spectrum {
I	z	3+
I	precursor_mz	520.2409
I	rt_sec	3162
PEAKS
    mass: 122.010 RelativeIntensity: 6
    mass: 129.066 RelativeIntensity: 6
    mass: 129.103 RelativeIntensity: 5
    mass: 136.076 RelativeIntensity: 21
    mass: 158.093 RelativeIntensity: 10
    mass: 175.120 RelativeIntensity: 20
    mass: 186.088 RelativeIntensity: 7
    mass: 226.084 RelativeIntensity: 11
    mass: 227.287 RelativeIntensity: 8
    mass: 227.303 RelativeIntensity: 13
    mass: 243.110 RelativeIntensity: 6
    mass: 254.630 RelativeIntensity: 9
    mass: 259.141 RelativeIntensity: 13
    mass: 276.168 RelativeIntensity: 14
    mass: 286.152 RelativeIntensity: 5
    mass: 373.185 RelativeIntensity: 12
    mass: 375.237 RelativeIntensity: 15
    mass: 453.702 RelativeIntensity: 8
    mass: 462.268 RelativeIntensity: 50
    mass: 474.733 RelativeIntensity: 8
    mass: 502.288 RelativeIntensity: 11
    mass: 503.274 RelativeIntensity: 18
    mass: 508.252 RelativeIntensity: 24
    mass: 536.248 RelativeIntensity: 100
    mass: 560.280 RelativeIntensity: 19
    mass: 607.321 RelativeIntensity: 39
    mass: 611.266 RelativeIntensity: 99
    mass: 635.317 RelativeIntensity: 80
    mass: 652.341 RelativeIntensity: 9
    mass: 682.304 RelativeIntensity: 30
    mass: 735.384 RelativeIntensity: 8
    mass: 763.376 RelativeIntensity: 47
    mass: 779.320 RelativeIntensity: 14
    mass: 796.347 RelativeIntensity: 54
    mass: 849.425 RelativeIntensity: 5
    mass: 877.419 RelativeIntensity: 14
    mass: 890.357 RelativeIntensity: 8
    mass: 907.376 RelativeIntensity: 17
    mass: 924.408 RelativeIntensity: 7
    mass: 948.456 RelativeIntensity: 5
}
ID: RESYVQNAC[Methylthio]SVTR 0.99
Modified residues: methylthio (MMTS) blocking on C9 | Formula: C62H103N21O22S2 | Monoisotopic mass: 1557.7028 Da | Precursor mass error: -1.2 ppm | Explained intensity: 86% | Bond coverage: 11 of 12 | Residues the ladder does not order: R1-E2
Fragment ions: b4 (536.248); y5 (611.266); b5 (635.317); y7 (796.347); y4 (462.268); b6 (763.376); a5 (607.321); y6 (682.304); a4 (508.252); imm. Y (136.076); y1 (175.120); y8-NH3 (907.376); y3 (375.237); b7 (877.419); y7-NH3 (779.320); y2 (276.168); y2-NH3 (259.141); b3 (373.185); y1-NH3 (158.093); y8-H2O++ (453.702); a6 (735.384); b8++ (474.733); int NA (186.088); y8 (924.408); int QN (243.110); a7 (849.425); b8 (948.456); b2 (286.152)

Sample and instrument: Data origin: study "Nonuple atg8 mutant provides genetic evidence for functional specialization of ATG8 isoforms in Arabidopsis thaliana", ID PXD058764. The sample was taken from Arabidopsis thaliana. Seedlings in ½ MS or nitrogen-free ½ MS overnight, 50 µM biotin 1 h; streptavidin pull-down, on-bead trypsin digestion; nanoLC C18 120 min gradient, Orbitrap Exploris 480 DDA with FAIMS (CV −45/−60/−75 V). Conditions of this sample: strain: Col-0; material: seedlings, 7-day-old; extract: streptavidin pull-down of biotinylated proteins, on-bead trypsin digest. The digesting enzyme was trypsin. Spectra were recorded on Orbitrap Exploris 480 using HCD fragmentation.